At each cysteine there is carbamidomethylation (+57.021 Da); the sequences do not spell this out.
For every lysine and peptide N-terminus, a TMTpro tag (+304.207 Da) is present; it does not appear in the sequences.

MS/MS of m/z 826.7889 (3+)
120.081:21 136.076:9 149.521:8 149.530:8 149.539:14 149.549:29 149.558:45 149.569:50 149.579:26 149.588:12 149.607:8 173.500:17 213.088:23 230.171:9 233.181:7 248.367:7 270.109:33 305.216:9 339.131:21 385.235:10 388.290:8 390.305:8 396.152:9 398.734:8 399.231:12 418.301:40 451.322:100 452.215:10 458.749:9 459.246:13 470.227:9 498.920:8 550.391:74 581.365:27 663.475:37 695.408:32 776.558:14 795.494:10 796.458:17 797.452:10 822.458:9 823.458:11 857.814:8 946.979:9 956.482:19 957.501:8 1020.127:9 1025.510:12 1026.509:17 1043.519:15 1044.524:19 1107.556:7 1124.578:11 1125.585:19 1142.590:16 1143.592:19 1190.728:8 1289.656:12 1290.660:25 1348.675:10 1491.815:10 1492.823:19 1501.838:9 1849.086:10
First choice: LYNTCSVFGPDGSLLVK
ID confidence: 0.99
Could also be: none
Mods: only the fixed ones; Precursor mass error: -1.5 ppm; Bond coverage: 12 of 16; Protein's organism: Mus musculus; Stretches of unproven order: G9-S13
Peak annotations:
120.081 21 F immonium
136.076 9 Y immonium
149.521 8 none
149.530 8 none
149.539 14 none
149.549 29 none
149.558 45 none
149.569 50 none
149.579 26 none
149.588 12 none
149.607 8 none
173.500 17 none
213.088 23 int. PD
230.171 9 none
233.181 7 none
248.367 7 none
270.109 33 int. GPD
305.216 9 cleaved tag
339.131 21 none
385.235 10 none
388.290 8 none
390.305 8 a1
396.152 9 none
398.734 8 none
399.231 12 none
418.301 40 b1
451.322 100 y1
452.215 10 none
458.749 9 none
459.246 13 none
470.227 9 int. PDGSL
498.920 8 none
550.391 74 y2
581.365 27 b2
663.475 37 y3
695.408 32 b3
776.558 14 y4
795.494 10 none
796.458 17 b4
797.452 10 none
822.458 9 none
823.458 11 none
857.814 8 none
946.979 9 none
956.482 19 b5
957.501 8 none
1020.127 9 none
1025.510 12 b6-18
1026.509 17 none
1043.519 15 b6
1044.524 19 none
1107.556 7 none
1124.578 11 b7-18
1125.585 19 none
1142.590 16 b7
1143.592 19 b7 isotope
1190.728 8 none
1289.656 12 b8
1290.660 25 none
1348.675 10 none
1491.815 10 none
1492.823 19 none
1501.838 9 none
1849.086 10 none

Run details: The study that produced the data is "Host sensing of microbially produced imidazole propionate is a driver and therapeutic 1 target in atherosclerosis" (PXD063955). The sample was taken from Mus musculus. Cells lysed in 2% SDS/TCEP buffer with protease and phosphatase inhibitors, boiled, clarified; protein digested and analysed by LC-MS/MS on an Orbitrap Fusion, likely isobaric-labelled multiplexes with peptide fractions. Digestion enzyme: trypsin. Acquired on Orbitrap Fusion with HCD.